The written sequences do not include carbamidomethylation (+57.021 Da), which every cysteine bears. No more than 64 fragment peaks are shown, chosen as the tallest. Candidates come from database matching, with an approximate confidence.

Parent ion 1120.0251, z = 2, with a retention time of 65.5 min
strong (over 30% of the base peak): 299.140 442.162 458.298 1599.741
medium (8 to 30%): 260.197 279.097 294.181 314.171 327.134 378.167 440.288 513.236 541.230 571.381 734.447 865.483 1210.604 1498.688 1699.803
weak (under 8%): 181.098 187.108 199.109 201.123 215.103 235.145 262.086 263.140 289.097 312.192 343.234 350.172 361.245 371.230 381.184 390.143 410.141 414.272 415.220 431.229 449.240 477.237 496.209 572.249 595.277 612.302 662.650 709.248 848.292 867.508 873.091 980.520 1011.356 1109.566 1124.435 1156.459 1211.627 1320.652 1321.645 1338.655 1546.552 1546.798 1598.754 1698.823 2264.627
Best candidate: YYDVVTCQTQ[+0.9840]DMYLPTLK, probability 0.99
Modifications: deamidation on Q10; Chemical formula: C100H151N21O33S2; Theoretical neutral mass: 2238.0225 Da; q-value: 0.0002; Order not shown by the fragments: L17-K18
What each peak is: 181.10 (int PT-H2O) | 187.11 (int DV-CO) | 199.11 (int PT) | 201.12 (int VT) | 215.10 (int DV) | 260.20 (y2) | 262.09 (int TC) | 279.10 (int YD) | 289.10 (int CQ) | 294.18 (int LPT-H2O) | 299.14 (a2) | 312.19 (int LPT) | 314.17 (int DVV) | 327.13 (b2) | 343.23 (y3-H2O) | 361.25 (y3) | 378.17 (int YDV) | 390.14 (int TCQ) | 410.14 (int DMY) | 415.22 (int DVVT) | 440.29 (y4-H2O) | 442.16 (b3) | 458.30 (y4) | 477.24 (int YDVV) | 513.24 (a4) | 541.23 (b4) | 571.38 (y5) | 734.45 (y6) | 865.48 (y7) | 980.52 (y8) | 1109.57 (y9) | 1210.60 (y10) | 1320.65 (y11-H2O) | 1321.65 (y11-NH3) | 1338.66 (y11) | 1498.69 (y12) | 1599.74 (y13) | 1698.82 (y14)

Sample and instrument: Sample conditions: organism: Treponema phagedenis; material: cell pellet. Enzymatic digestion was performed using trypsin. The measurements were made on Q Exactive.